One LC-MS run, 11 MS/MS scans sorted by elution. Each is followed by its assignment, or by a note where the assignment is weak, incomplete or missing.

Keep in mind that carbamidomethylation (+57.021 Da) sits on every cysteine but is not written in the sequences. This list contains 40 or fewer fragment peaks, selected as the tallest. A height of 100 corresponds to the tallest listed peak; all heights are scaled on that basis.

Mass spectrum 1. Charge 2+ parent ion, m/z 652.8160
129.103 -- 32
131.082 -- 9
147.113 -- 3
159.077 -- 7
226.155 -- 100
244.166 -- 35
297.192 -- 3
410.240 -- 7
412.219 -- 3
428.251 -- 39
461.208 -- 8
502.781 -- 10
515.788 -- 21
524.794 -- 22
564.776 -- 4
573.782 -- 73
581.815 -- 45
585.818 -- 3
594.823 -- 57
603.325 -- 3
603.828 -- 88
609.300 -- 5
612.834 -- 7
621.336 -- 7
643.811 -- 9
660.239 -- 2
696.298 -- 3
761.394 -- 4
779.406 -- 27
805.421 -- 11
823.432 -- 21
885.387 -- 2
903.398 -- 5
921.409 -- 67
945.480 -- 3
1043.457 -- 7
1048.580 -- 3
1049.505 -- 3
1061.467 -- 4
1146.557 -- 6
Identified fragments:
226.155 → y2-H2O
603.828 → precursor-H3PO4(2+)
573.782 → y10(2+)
921.409 → y8
428.251 → y4
244.166 → y2
129.103 → y1-H2O
779.406 → b8-H3PO4
524.794 → y10-H3PO4(2+)
823.432 → y8-H3PO4
131.082 → a2
643.811 → precursor-H2O(2+)
461.208 → y8(2+)
1043.457 → b10-H2O
159.077 → b2
410.240 → y4-H2O
1146.557 → y10
903.398 → y8-H2O
609.300 → y11(2+)
564.776 → y10-H2O(2+)
1061.467 → b10
1049.505 → y9
412.219 → y8-H3PO4(2+)
696.298 → y6
1048.580 → y10-H3PO4
297.192 → internal-APK
147.113 → y1
Candidate peptides:
  SAPKPQTS[Phospho]PSPK (fairly confident)
  SAPKPQT[Phospho]SPSPK (doubtful)
Monoisotopic mass: 1303.6173 Da
Error: +0.1 ppm

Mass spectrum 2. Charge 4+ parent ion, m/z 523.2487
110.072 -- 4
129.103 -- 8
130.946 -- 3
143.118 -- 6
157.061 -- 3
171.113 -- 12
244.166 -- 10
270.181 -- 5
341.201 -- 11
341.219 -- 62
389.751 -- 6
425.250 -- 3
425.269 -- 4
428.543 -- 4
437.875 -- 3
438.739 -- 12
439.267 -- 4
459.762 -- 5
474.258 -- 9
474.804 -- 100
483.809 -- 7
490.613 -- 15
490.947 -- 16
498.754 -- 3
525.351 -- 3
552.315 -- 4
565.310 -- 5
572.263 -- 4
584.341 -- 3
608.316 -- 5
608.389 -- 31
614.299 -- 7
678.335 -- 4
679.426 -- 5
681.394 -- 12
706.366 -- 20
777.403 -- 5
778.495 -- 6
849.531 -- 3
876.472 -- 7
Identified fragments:
681.394 → y6
341.201 → y6(2+)
244.166 → y2
129.103 → y1-H2O
572.263 → b11-H3PO4(2+)
110.072 → immonium H
157.061 → b2-H3PO4
425.250 → y8(2+)
498.754 → precursor-H3PO4(4+)
584.341 → y5
Candidate peptides:
  SS[Phospho]PESASHQLHPAPPDKPK (tentative)
  S[Phospho]SPESASHQLHPAPPDKPK (doubtful)
  SSPESAS[Phospho]HQLHPAPPDKPK (doubtful)
  SSPES[Phospho]ASHQLHPAPPDKPK (doubtful)

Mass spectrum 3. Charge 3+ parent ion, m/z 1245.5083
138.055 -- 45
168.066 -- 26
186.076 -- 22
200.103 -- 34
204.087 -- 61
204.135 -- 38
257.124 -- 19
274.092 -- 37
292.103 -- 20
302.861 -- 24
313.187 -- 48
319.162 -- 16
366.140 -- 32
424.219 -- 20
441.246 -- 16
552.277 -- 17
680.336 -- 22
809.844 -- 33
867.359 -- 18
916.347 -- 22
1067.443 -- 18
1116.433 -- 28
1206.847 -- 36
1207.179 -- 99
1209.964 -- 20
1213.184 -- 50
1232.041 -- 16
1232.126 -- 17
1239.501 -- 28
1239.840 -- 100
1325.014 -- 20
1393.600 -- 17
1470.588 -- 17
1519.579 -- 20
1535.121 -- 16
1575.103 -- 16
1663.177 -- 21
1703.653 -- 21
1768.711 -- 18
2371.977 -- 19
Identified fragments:
1239.840 → precursor-NH3(3+)
313.187 → b3
204.135 → y2
200.103 → b2
809.844 → y15-H3PO4(2+)
1239.501 → precursor-H2O(3+)
1116.433 → y21(2+)
916.347 → y16(2+)
680.336 → b6-NH3
424.219 → b4-NH3
1519.579 → y29(2+)
257.124 → internal-QQ
867.359 → y16-H3PO4(2+)
1067.443 → y21-H3PO4(2+)
1470.588 → y29-H3PO4(2+)
552.277 → b5-NH3
319.162 → y3
1575.103 → y30-NH3(2+)
441.246 → b4
Candidate peptides:
  QAIQQQSSSETEGEGGNTADAS[Phospho]SEEEGDRVEEDGK (tentative)
  QAIQQQSSSETEGEGGNTADASS[Phospho]EEEGDRVEEDGK (tentative)

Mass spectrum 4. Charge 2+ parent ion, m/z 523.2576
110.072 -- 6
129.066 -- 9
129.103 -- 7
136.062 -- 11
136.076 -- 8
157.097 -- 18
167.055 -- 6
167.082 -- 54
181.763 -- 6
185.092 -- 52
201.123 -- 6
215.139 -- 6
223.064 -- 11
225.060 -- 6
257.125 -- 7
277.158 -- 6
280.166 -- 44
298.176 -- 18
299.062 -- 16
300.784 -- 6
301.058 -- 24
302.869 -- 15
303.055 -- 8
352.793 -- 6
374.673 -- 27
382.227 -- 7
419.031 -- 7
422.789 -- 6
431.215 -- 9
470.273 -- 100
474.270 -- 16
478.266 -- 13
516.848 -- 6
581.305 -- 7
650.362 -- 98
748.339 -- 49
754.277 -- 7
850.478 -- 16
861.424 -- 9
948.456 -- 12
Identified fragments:
470.273 → y4
650.362 → y6-H3PO4
167.082 → b2-H2O
185.092 → b2
748.339 → y6
280.166 → b3-H2O
374.673 → y6(2+)
157.097 → a2
298.176 → b3
474.270 → precursor-H3PO4(2+)
850.478 → y8-H3PO4
478.266 → b5-H3PO4
948.456 → y8
431.215 → y7(2+)
861.424 → y7
382.227 → y7-H3PO4(2+)
277.158 → y5-H3PO4(2+)
201.123 → internal-SL
Candidate peptides:
  PSLPT[Phospho]PPTR (confident)
Monoisotopic mass: 1044.5005 Da
Error: +0.1 ppm

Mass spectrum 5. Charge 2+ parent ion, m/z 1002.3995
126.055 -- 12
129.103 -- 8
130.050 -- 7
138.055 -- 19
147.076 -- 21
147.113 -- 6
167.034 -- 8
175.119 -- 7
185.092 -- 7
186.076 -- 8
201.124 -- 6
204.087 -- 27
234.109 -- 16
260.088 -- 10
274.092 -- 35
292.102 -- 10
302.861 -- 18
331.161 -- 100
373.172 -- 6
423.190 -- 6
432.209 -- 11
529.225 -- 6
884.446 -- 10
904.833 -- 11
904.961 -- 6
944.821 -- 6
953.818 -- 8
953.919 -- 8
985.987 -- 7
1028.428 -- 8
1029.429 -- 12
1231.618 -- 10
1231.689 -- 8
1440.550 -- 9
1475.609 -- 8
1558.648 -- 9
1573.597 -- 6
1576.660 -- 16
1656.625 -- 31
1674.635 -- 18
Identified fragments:
331.161 → y3
147.076 → y1
234.109 → y2
432.209 → y4
260.088 → b3
1028.428 → b10-H3PO4
185.092 → internal-PS
130.050 → y1-NH3
373.172 → b4
529.225 → y5-H2O
Candidate peptides:
  DSGLEDGRES[Phospho]PSFDTPSQ (fairly confident)
  DSGLEDGRESPS[Phospho]FDTPSQ (doubtful)
Monoisotopic mass: 2002.7793 Da
Error: +2.6 ppm

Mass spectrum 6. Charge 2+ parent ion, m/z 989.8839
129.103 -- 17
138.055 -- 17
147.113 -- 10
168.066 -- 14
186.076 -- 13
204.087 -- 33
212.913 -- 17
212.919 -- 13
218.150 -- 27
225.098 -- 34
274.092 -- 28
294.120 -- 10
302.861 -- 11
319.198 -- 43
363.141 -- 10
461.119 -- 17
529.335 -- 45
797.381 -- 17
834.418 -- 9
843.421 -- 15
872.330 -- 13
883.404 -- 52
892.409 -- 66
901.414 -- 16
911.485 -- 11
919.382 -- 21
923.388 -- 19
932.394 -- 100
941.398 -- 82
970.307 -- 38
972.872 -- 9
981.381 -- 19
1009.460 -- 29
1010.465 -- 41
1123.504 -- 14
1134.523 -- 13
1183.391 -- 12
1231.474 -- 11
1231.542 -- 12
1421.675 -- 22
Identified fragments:
529.335 → y5
319.198 → y3
970.307 → b8
225.098 → b2
1009.460 → y9
218.150 → y2
129.103 → y1-H2O
461.119 → b4-H3PO4
797.381 → y7
1123.504 → y10
872.330 → b8-H3PO4
911.485 → y9-H3PO4
294.120 → b3-H3PO4
147.113 → y1
Candidate peptides:
  SHS[Phospho]S[Phospho]PSLNPDTS[Phospho]PITAK (leaning)
  SHS[Phospho]S[Phospho]PSLNPDT[Phospho]SPITAK (doubtful)
  S[Phospho]HSS[Phospho]PSLNPDTS[Phospho]PITAK (doubtful)

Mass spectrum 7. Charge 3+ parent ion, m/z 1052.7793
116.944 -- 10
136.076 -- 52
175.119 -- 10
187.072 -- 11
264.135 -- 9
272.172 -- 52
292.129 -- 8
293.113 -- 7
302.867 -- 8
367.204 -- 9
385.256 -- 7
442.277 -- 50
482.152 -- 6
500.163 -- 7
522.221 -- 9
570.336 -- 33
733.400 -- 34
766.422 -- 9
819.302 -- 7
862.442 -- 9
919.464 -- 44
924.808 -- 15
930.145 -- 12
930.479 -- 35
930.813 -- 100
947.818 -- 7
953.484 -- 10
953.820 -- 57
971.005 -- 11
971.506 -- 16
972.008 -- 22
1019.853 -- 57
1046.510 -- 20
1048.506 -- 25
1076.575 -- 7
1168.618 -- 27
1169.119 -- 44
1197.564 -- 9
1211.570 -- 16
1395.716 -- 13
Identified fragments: no assignments
Candidate peptides: unassigned

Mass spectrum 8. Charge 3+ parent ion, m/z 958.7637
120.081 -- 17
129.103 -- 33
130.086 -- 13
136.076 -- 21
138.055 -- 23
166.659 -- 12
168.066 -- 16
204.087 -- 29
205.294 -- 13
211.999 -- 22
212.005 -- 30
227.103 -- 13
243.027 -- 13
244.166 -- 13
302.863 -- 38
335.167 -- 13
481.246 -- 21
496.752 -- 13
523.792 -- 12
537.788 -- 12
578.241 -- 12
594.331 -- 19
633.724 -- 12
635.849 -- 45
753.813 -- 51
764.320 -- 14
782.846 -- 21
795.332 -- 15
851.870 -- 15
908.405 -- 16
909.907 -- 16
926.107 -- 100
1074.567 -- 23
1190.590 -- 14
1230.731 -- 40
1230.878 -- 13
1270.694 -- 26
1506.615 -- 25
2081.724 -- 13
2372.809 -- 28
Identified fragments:
926.107 → precursor-H3PO4(3+)
753.813 → y12(2+)
635.849 → b12-H3PO4(2+)
129.103 → y1-H2O
1270.694 → b12-H3PO4
1506.615 → y12
1074.567 → b10
481.246 → b9(2+)
594.331 → b11(2+)
795.332 → y13-H3PO4(2+)
851.870 → y14-H3PO4(2+)
764.320 → y6
130.086 → y1-NH3
227.103 → internal-PE
537.788 → b10(2+)
578.241 → y5
Candidate peptides:
  LLTSSHHNALLT[Phospho]PELDCQWDSDNK (fairly confident)
Monoisotopic mass: 2873.2691 Da
Error: +0.0 ppm

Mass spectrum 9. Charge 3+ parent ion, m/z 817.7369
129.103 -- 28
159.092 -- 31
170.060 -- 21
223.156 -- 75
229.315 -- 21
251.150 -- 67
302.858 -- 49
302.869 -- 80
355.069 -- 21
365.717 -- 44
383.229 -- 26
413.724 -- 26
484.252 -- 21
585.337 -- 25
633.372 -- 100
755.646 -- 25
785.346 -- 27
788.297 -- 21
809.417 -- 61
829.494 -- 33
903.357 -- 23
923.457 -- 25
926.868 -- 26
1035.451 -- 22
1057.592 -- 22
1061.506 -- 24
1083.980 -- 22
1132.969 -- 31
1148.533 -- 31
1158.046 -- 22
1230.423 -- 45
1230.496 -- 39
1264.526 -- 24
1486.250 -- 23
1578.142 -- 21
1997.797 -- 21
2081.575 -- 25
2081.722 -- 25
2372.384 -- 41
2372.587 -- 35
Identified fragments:
633.372 → b6
223.156 → a2
251.150 → b2
809.417 → y7
365.717 → b7(2+)
829.494 → b8
383.229 → internal-IPTA
585.337 → b12-H2O(2+)
923.457 → y8
1264.526 → y11
484.252 → y4
Candidate peptides:
  HIPTALPVSGTLS[Phospho]SSNPDLLQSH (doubtful)
  HIPTALPVSGTLSS[Phospho]SNPDLLQSH (doubtful)
  HIPTALPVSGTLSSS[Phospho]NPDLLQSH (doubtful)
  HIPTALPVSGT[Phospho]LSSSNPDLLQSH (doubtful)

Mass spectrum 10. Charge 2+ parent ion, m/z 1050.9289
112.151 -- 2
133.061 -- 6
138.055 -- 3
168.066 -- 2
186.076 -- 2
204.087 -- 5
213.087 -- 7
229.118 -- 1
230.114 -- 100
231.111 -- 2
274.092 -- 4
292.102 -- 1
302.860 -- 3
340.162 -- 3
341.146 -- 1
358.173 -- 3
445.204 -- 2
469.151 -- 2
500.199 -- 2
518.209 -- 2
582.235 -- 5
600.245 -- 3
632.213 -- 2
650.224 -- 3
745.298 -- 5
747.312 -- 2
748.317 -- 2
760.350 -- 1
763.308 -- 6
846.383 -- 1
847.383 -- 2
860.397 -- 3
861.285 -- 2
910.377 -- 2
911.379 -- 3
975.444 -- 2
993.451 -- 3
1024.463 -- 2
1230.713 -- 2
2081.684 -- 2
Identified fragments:
230.114 → y2
213.087 → y2-NH3
133.061 → y1
358.173 → y3
340.162 → y3-H2O
861.285 → b7-H2O
445.204 → y4
847.383 → y8
229.118 → internal-LD
341.146 → y3-NH3
Candidate peptides:
  YSSCS[Phospho]TIFLDDSTVSQPN (tentative)
  YSS[Phospho]CSTIFLDDSTVSQPN (doubtful)
  YS[Phospho]SCSTIFLDDSTVSQPN (doubtful)
  YSSCST[Phospho]IFLDDSTVSQPN (doubtful)

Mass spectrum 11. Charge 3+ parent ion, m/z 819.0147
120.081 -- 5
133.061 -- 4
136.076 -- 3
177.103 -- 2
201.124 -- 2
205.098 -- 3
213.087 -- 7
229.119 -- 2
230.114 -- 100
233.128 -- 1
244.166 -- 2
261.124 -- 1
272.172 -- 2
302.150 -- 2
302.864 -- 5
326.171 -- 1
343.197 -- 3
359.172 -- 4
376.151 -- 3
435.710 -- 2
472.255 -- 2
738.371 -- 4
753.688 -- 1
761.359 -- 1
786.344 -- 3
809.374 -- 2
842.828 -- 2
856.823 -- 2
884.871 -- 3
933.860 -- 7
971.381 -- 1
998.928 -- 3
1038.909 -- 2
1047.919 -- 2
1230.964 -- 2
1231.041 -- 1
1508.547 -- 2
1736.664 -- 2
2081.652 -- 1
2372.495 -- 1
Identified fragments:
230.114 → y2
213.087 → y2-NH3
120.081 → immonium F
133.061 → y1
376.151 → internal-DPY
205.098 → internal-GF
343.197 → y3
136.076 → immonium Y
1047.919 → b18-H2O(2+)
229.119 → b2
201.124 → a2
1736.664 → b14
177.103 → internal-GF-CO
326.171 → b3
261.124 → internal-PY
233.128 → internal-PY-CO
Candidate peptides:
  LDPYDS[Phospho]SEDDKEYVGFATLPN (doubtful)
  LDPYDSS[Phospho]EDDKEYVGFATLPN (doubtful)
  LDPY[Phospho]DSSEDDKEYVGFATLPN (doubtful)
  LDPYDSSEDDKEY[Phospho]VGFATLPN (doubtful)

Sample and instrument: organism=Homo sapiens. Postmortem brain regions affected in the limbic stage of Alzheimer's disease (Braak III-IV) were compared with control brains by global proteomics, acetylation stoichiometry and phosphoproteomics. The regions are total hippocampus, CA1, entorhinal cortex and perirhinal cortex. Only 7 runs are deposited here, all from Alzheimer's disease tissue, mostly phosphoproteome runs. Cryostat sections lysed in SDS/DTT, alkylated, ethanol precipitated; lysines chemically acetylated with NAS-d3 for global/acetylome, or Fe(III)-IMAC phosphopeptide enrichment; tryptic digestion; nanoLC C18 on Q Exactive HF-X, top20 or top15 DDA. Digestion: trypsin. Frag. method: HCD.